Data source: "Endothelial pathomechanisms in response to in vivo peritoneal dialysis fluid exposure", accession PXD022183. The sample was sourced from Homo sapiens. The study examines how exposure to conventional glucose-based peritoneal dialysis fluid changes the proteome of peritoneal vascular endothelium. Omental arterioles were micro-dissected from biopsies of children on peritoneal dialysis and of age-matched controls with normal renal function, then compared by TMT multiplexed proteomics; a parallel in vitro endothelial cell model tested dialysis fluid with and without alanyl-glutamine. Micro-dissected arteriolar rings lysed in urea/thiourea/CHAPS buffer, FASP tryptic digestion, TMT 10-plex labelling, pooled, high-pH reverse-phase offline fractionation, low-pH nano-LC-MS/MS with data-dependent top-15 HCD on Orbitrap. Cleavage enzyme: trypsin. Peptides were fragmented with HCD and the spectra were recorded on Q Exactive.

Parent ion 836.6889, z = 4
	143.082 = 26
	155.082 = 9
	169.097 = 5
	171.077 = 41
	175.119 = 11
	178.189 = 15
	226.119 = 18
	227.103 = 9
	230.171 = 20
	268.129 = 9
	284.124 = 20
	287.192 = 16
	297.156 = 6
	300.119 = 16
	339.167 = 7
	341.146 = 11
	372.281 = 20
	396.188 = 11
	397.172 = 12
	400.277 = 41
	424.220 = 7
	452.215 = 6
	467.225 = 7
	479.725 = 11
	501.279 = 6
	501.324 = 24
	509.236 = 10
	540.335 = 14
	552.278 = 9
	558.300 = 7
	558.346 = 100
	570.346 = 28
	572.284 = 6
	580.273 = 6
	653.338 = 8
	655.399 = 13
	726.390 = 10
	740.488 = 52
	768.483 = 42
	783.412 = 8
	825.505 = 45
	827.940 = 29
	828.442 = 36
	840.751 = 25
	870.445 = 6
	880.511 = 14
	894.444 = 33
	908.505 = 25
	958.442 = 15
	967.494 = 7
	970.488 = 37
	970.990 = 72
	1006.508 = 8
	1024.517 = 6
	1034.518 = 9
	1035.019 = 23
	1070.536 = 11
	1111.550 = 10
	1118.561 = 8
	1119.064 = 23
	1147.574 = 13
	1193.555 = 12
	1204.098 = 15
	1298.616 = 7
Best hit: (tmt)-GLTGPIGP(ox)P(ox)GPAGAP(ox)GDK(tmt)GESGPSGPAGPTGAR
Confidence in the match: weak, 55%
Not ruled out: (tmt)-GLTGPIGPP(ox)GP(ox)AGAP(ox)GDK(tmt)GESGPSGPAGPTGAR, very weak, 20%
The peaks do not settle the modification site.
Measured neutral mass: 3342.726 Da
Peak assignments (best match): 175.12 is y1, 501.28 is y5, 558.30 is y6, 726.39 is y8, 783.41 is y9, 870.45 is y10, 967.49 is y11, 1024.52 is y12, 1111.55 is y13, 827.94 is y16(2+), 970.49 is y19(2+), 1034.52 is y21(2+), 1118.56 is y23(2+), 287.19 is b1, 400.28 is b2, 501.32 is b3, 558.35 is b4, 655.40 is b5, 768.48 is b6, 825.51 is b7, 1006.51 is y12-H2O, 540.34 is b4-H2O, 372.28 is a2, 740.49 is a6, 143.08 is internal GP(ox)-CO, 155.08 is internal GP, 169.10 is internal PA, 171.08 is internal GP(ox), 226.12 is internal GPA, 227.10 is internal P(ox)P(ox), 268.13 is internal P(ox)GP, 284.12 is internal GP(ox)P(ox), 297.16 is internal PAGA, 339.17 is internal P(ox)GPA, 341.15 is internal GP(ox)P(ox)G, 396.19 is internal P(ox)GPAG, 424.22 is internal PAGPT, 452.22 is internal P(ox)P(ox)GPA, 467.23 is internal P(ox)GPAGA, 509.24 is internal P(ox)P(ox)GPAG, 230.17 is cleaved tag, 828.44 is y16(2+) iso1, 970.99 is y19(2+) iso1